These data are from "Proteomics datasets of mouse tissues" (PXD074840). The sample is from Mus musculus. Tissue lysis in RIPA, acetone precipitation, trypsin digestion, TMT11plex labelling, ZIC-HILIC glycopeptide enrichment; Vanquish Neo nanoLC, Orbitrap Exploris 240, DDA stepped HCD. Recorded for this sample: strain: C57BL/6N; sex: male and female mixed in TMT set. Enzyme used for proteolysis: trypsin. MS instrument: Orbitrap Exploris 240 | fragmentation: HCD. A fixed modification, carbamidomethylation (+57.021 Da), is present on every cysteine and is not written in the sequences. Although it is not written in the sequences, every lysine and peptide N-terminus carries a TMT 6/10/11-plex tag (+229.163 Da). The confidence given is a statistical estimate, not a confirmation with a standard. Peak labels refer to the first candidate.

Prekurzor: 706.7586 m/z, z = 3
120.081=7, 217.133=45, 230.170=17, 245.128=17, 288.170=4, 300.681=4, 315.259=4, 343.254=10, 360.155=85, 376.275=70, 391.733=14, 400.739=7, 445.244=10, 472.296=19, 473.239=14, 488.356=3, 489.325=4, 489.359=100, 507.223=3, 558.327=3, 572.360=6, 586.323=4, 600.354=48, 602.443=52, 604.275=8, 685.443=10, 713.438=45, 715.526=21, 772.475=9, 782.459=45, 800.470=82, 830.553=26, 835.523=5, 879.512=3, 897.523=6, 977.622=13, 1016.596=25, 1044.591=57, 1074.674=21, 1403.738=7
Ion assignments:
y1+ 376.275
y2+ 489.359
y3+ 602.443
y4+ 715.526
y5+ 830.553
y6+ 977.622
y7+ 1074.674
b1+ 343.254
b2+ 472.296
b3+ 600.354
b4+ 713.438
b5+ 800.470
b6+ 897.523
b7+ 1044.591
b10+ 1403.738
b5-H2O+ 782.459
b6-H2O+ 879.512
a1+ 315.259
a3+ 572.360
a4+ 685.443
a5+ 772.475
a7+ 1016.596
internal PF-CO 217.133
internal PF 245.128
internal PFD 360.155
internal LSPF 445.244
internal PFDL 473.239
internal FPFD 507.223
internal PFDLL 586.323
internal PFPFD 604.275
Imm-F 120.081
intact tag 230.170
Peptide candidates:
1) IEQLSPFPFDLLLK (0.99)
Mods: only the fixed ones
Formula: C97[13C]8H166N18[15N]2O25
Source protein: 2-oxoglutarate dehydrogenase complex component E1 (Ogdh, Q60597)
Residues: 930-943
Taxon: Mus musculus
Observed mass: 2117.254 Da